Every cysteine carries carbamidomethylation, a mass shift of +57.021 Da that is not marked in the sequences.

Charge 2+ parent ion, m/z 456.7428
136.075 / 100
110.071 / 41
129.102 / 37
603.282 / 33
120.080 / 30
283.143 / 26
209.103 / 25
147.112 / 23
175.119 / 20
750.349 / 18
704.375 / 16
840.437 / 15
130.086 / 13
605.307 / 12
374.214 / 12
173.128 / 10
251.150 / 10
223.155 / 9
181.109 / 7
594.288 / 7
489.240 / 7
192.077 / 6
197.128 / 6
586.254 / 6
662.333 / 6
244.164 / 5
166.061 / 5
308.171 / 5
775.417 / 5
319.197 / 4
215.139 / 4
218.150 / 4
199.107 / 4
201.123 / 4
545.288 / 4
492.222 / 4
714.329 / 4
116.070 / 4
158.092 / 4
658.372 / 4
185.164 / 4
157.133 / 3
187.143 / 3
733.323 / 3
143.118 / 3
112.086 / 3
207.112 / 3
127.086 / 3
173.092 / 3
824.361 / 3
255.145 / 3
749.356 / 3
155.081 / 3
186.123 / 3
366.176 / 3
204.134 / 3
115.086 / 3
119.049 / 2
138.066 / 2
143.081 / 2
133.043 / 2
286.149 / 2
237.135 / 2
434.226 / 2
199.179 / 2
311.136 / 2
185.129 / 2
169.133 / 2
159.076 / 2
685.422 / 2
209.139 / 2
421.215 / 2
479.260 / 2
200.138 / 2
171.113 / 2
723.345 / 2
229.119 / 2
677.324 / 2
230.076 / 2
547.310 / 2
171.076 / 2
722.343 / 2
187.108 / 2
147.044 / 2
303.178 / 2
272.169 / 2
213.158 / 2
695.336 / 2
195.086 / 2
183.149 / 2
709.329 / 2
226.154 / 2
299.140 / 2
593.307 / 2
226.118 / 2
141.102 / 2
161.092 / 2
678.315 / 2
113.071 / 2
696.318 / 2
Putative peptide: HLDIDTAK, firm
Modified residues: none; Calculated mass: 911.4712 Da; Mass error: -0.2 ppm; Bond coverage: 7 of 7; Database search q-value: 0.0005; Termini: one end was not made by the enzyme; Order not fixed by the main ion series: none
Fragment ions:
110.071  H immonium
129.102  y1-H2O
130.086  y1-NH3
147.112  y1
200.138  y2-H2O
201.123  y2-NH3
209.103  y4-NH3 2+
218.150  y2
223.155  a2
251.150  b2
319.197  y3
366.176  b3
434.226  y4
479.260  b4
547.310  y5
594.288  b5
662.333  y6
677.324  b6-H2O
695.336  b6
775.417  y7

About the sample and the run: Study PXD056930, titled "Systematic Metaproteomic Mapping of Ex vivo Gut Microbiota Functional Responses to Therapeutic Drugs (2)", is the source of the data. Recorded for this sample: organism: human gut metagenome; material: feces (ex vivo cultured gut microbiota). Digestion: trypsin. Precursors were fragmented using HCD; instrument: Orbitrap Exploris 480.